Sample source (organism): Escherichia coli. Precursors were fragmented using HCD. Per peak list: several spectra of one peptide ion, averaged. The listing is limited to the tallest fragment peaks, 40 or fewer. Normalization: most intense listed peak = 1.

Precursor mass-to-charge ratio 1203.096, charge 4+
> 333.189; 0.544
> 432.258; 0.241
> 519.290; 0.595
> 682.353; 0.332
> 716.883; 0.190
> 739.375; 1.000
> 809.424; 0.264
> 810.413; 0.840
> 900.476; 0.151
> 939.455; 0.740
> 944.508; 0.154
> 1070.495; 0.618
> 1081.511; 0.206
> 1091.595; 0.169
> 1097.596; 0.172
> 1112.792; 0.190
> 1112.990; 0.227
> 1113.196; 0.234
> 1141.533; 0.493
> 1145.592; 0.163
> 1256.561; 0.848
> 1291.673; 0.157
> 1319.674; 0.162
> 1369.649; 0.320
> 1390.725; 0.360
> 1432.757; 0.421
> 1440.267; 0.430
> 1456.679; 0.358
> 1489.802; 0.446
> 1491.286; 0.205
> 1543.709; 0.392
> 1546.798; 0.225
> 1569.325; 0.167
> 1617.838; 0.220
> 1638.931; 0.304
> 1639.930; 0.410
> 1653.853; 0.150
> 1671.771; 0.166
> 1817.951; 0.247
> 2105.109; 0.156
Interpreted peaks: 333.189 is y3 +GTR; 432.258 is y4 +V; 519.290 is y5 +S; 682.353 is y6 +Y; 739.375 is y7 +G; 810.413 is y8 +A; 939.455 is y9 +E; 1070.495 is y10 +M; 1141.533 is y11 +A; 1256.561 is y12 +D; 1369.649 is y13 +L; 1456.679 is y14 +S; 1543.709 is y15 +S; 1671.771 is y16 +Q; 1091.595 is b10; 1319.674 is b12 +NN; 1432.757 is b13 +I; 716.883 is b13++; 1546.798 is b14 +N; 1617.838 is b15 +A; 809.424 is b15++; 1817.951 is b17 +SI; 2105.109 is b20 +SSI; 1291.673 is b24++; 900.476 is b17-H2O++
Proposed sequence: SVVQTVRSSFNNINASISSIN[Deamidated]AYKQ[Deamidated]AVVSAQSSLDAMEAGYSVGTR
Certainty: tentative
Runners-up: SVVQTVRSSFNNINASISSIN[Deamidated]AYKQAVVSAQ[Deamidated]SSLDAMEAGYSVGTR [tentative]; SVVQTVRSSFNNIN[Deamidated]ASISSIN[Deamidated]AYKQAVVSAQSSLDAMEAGYSVGTR [speculative]
Localization is not certain.
Protein match: Outer membrane protein TolC (tolC, P02930)
Location: 344-389